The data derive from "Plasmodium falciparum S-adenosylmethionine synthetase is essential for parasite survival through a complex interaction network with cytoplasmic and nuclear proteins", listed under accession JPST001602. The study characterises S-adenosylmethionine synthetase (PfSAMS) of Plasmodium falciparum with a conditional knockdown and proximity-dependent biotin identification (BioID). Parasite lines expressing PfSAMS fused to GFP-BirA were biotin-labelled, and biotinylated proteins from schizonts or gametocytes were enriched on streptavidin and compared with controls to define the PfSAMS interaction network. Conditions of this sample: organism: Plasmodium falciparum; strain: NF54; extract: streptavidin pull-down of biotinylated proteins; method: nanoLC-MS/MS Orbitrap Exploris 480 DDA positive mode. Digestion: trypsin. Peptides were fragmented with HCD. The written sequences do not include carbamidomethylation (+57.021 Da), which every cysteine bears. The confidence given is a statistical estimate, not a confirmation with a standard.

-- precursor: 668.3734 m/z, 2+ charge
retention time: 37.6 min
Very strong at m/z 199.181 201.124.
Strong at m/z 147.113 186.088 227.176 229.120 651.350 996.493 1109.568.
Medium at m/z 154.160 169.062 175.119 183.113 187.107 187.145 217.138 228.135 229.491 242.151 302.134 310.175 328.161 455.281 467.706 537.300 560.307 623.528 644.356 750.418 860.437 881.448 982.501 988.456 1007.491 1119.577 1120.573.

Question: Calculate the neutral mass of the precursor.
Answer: 1334.732 Da; that is (m/z − 1.00728) times 2.

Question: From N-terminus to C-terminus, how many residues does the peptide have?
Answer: Peptide length = 11 residues.

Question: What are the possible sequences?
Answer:
* LLLDMVNNIYK (confident)

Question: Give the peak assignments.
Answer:
147.113	y1
199.181	a2
201.124	int. LD-28
227.176	b2
228.135	int. NI
229.120	int. LD
310.175	y2
328.161	int. VNN
455.281	b4
537.300	y4
651.350	y5
750.418	y6
881.448	y7
996.493	y8
1109.568	y9

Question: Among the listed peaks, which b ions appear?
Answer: b2 and b4.

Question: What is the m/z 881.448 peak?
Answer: m/z 881.448: y7, the last 7 residues (MVNNIYK), charge 1+.

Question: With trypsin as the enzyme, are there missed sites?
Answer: There are none.